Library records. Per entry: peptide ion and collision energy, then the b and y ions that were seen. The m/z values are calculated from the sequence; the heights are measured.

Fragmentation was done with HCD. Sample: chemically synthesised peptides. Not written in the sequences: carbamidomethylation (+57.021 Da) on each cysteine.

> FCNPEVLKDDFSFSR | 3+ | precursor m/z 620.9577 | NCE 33
pk 175.12 8 y1
pk 262.15 5 y2
pk 308.11 46 b2
pk 409.22 7 y3
pk 422.15 8 b3
pk 496.25 18 y4
pk 501.24 12 y8^2
pk 557.78 9 y9^2
pk 607.31 15 y10^2
pk 643.32 30 y5
pk 648.24 3 b5
pk 671.84 12 y11^2
pk 720.36 100 y12^2
pk 747.31 2 b6
pk 758.35 23 y6
pk 777.38 43 y13^2
pk 857.40 22 y14^2
pk 873.37 59 y7
pk 1001.47 39 y8
pk 1114.55 38 y9
pk 1213.62 16 y10
pk 1342.66 4 y11
pk 1439.72 5 y12

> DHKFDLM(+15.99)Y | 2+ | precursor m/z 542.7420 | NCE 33
pk 182.08 52 y1
pk 253.09 100 b2
pk 322.15 4 b5^2
pk 329.12 28 y2
pk 378.69 10 b6^2
pk 381.19 12 b3
pk 442.20 4 y3
pk 452.21 12 b7^2
pk 485.23 8 y7^2
pk 528.26 16 b4
pk 643.28 26 b5
pk 756.37 32 b6
pk 832.39 16 y6
pk 903.40 8 b7

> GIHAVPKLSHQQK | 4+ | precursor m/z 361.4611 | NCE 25
pk 147.11 5 y1
pk 171.11 6 b2
pk 270.65 4 y4^2
pk 275.17 2 y2
pk 308.17 22 b3
pk 314.16 8 y5^2
pk 322.52 19 y8^3
pk 347.54 3 b10^3
pk 370.71 16 y6^2
pk 379.21 15 b4
pk 403.23 4 y3
pk 424.91 100 y11^3
pk 432.91 2 b12^3
pk 434.75 11 y7^2
pk 478.28 12 b5
pk 483.28 34 y8^2
pk 520.80 2 b10^2
pk 532.81 4 y9^2
pk 540.29 5 y4
pk 568.33 5 y10^2
pk 627.32 13 y5
pk 740.40 9 y6
pk 868.50 1 y7

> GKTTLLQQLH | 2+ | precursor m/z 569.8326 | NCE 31
pk 156.08 100 y1
pk 186.12 43 b2
pk 269.16 16 y2
pk 287.17 7 b3
pk 388.22 4 b4
pk 397.22 9 y3
pk 501.30 5 b5
pk 525.28 9 y4
pk 614.39 4 b6
pk 638.36 21 y5
pk 751.45 10 y6
pk 852.49 12 y7
pk 953.54 26 y8